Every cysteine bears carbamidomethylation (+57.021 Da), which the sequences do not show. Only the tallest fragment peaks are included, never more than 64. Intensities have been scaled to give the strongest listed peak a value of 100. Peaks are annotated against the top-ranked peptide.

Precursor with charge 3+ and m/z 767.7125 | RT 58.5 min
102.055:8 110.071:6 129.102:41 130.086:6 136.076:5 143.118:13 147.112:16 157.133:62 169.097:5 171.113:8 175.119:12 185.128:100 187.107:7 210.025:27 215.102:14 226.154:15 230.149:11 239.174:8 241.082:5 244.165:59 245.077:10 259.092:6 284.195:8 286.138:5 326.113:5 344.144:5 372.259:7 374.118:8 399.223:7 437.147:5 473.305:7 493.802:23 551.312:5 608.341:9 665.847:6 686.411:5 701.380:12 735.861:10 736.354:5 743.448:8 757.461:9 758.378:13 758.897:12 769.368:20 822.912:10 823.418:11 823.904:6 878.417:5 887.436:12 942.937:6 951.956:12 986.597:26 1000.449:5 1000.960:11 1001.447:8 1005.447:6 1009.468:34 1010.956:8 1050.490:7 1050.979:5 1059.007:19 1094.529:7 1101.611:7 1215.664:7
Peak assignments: y1 +K 147.112 | y2 +P 244.165 | y3 +K 372.259 | y4 +T 473.305 | y6 +NV 686.411 | y7 +A 757.461 | y9 +TK 986.597 | y9²⁺ 493.802 | y10 +N(+0.98) 1101.611 | y10²⁺ 551.312 | y11 +N 1215.664 | y11²⁺ 608.341 | y12²⁺ +D 665.847 | y13²⁺ +A 701.380 | y14²⁺ +N 758.378 | y15²⁺ +E 822.912 | y16²⁺ +E 887.436 | y17²⁺ +E 951.956 | y18²⁺ +D 1009.468 | y19²⁺ +V 1059.007 | y20²⁺ +A 1094.529 | b2 +LA 185.128 | b3 +V 284.195 | b4 +D 399.223 | y1-H2O 129.102 | y1-NH3 130.086 | y2-H2O 226.154 | y16-H2O²⁺ 878.417 | y17-H2O²⁺ 942.937 | y18-H2O²⁺ 1000.449 | y18-NH3²⁺ 1000.960 | y19-NH3²⁺ 1050.490 | a2 157.133 | int(AV-CO) 143.118 | int(AV) 171.113 | int(VD-CO) 187.107 | int(VD) 215.102 | int(TK) 230.149 | int(EE-H2O) 241.082 | int(DE) 245.077 | int(EE) 259.092 | int(AVD) 286.138 | int(VDE) 344.144 | int(DEE) 374.118 | imm E 102.055 | y15²⁺ 13C 823.418
Possible peptides:
1) LAVDEEENADNN(+0.98)TKANVTKPK: 95%
PTMs: deamidation on N12
Backbone bonds with an ion: 18 of 20
Organism: Homo sapiens
Order not shown by the fragments: T13-K14, N16-V17

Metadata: The material is from Homo sapiens. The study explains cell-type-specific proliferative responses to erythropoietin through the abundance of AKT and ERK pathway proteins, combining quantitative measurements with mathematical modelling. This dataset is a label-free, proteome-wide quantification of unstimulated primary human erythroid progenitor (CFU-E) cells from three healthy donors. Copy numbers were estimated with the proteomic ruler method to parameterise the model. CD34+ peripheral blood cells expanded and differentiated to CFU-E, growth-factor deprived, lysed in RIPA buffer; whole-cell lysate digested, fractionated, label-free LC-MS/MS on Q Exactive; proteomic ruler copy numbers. Experimental condition: strain: primary erythroid progenitor (CFU-E) cells; material: whole cell lysate; clinical group: healthy donor; treatment: unstimulated, growth factor deprived; method: label-free LC-MS/MS, Q Exactive. Proteins were proteolysed with trypsin. These are HCD spectra.